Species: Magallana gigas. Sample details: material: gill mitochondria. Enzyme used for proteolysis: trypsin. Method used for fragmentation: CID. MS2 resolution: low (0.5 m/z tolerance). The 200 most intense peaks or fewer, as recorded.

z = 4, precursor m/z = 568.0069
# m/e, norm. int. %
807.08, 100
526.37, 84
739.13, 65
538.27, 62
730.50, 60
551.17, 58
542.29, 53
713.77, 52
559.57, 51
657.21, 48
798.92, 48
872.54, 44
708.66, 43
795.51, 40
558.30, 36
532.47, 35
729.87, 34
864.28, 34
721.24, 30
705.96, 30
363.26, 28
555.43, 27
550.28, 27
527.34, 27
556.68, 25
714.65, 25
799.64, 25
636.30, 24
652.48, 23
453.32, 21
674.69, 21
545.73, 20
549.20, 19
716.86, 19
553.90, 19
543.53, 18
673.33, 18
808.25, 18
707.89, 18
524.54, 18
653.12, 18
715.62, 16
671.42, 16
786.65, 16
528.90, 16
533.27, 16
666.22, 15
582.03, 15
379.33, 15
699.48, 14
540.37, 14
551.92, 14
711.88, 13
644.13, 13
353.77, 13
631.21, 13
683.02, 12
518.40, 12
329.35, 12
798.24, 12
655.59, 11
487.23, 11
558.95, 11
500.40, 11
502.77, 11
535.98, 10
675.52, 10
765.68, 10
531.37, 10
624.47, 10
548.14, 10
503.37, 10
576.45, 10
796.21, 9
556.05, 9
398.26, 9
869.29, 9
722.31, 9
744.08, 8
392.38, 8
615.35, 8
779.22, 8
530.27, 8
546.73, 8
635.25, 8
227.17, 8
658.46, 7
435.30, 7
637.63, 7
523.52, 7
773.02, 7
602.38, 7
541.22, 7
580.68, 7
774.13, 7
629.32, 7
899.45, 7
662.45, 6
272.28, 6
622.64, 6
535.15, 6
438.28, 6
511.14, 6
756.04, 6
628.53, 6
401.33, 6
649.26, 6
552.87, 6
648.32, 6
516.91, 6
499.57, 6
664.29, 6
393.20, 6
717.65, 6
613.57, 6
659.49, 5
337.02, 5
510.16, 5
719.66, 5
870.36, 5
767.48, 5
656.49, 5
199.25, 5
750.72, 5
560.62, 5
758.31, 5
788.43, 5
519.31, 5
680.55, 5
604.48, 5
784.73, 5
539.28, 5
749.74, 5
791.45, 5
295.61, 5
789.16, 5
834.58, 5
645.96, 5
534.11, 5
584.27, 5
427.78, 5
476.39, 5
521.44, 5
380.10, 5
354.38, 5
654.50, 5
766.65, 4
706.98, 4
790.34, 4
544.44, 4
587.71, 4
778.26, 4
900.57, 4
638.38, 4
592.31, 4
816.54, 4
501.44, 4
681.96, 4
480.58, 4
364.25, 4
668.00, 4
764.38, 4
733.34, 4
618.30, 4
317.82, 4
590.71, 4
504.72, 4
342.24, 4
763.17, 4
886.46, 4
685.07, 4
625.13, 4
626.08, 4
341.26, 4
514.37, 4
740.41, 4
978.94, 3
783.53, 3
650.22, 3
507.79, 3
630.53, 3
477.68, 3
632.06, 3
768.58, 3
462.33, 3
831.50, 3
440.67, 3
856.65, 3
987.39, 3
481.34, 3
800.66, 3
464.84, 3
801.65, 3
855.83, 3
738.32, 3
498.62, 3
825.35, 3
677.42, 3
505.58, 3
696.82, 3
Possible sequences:
1. M[+15.9949]HLDMNKLSPENWMYGMR (tentative, 45%)
2. MHLDM[+15.9949]NKLSPENWMYGMR (doubtful, 35%)
3. MHLDMNKLSPENWMYGM[+15.9949]R (doubtful, 10%)
4. MHLDMNKLSPENWM[+15.9949]YGMR (doubtful, 10%)
Localization is not certain.
From protein: NADH dehydrogenase [ubiquinone] 1 alpha subcomplex subunit 4 (A0A8W8ND54)
Protein's organism: Magallana gigas
Observed mass: 2267.998 Da
Fragment annotation for the first candidate: {"363.26": "y3 +GMR", "526.37": "y4 +Y", "398.26": "b3 +M[+15.9949]HL", "758.31": "b6 +DMN", "886.46": "b7 +K", "500.40": "b8++ +L", "713.77": "b12++", "807.08": "b13++ +W", "872.54": "b14++ +M", "657.21": "y5 or b11++", "364.25": "y3 iso1", "527.34": "y4 iso1"}